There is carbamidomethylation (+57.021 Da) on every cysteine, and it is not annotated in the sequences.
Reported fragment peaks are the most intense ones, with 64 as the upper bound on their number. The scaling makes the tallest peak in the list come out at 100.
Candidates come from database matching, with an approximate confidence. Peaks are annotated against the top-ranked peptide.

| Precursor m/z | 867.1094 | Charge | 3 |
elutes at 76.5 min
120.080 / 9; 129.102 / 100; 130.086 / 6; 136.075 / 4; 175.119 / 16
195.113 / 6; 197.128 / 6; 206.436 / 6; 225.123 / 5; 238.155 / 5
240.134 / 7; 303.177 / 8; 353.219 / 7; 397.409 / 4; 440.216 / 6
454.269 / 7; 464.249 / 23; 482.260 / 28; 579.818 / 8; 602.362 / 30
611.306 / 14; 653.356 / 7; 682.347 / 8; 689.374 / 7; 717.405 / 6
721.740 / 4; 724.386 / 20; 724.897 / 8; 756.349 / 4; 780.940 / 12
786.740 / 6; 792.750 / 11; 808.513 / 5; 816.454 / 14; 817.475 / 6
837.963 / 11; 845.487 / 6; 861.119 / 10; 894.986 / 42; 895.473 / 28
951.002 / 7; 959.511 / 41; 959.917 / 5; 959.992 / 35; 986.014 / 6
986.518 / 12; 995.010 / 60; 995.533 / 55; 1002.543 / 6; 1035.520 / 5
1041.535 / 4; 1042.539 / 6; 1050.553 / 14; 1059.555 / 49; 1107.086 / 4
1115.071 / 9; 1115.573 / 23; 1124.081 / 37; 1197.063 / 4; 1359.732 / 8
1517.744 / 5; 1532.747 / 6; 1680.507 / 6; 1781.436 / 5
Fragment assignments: [(175.119, "y1 +R"), (602.362, "y6"), (816.454, "y8 +VD"), (579.818, "y11++ +RAD"), (653.356, "y12++ +F"), (724.386, "y14++ +AA"), (780.940, "y15++ +L"), (837.963, "y16++ +N"), (894.986, "y17++ +N"), (959.511, "y18++ +E"), (995.010, "y19++ +A"), (225.123, "b2 +[-17.0265]-QL"), (353.219, "b3 +K"), (482.260, "b4 +E"), (611.306, "b5 +E"), (682.347, "b6 +A"), (986.014, "y19-H2O++"), (464.249, "b4-H2O"), (197.128, "a2"), (454.269, "a4"), (861.119, "precursor-H2O+++"), (120.080, "F immonium"), (986.518, "y19-H2O++ iso1")]
Putative IDs:
1. [-17.0265]-QLKEEAENNLAAFRADVDAATLAR	firm, 99%
Chemical formula: C111H179N33O39
Calculated monoisotopic mass: 2598.3038 Da
Explained intensity: 42%
Protein's organism: Homo sapiens

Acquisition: The sample comes from Homo sapiens. Sample conditions: clinical group: histologically normal; time: fetal; material: gut; extract: basic reversed-phase peptide fractionation; method: basic reversed-phase fractionation, LTQ Orbitrap Elite; fraction: 10. Fragmentation was done with HCD.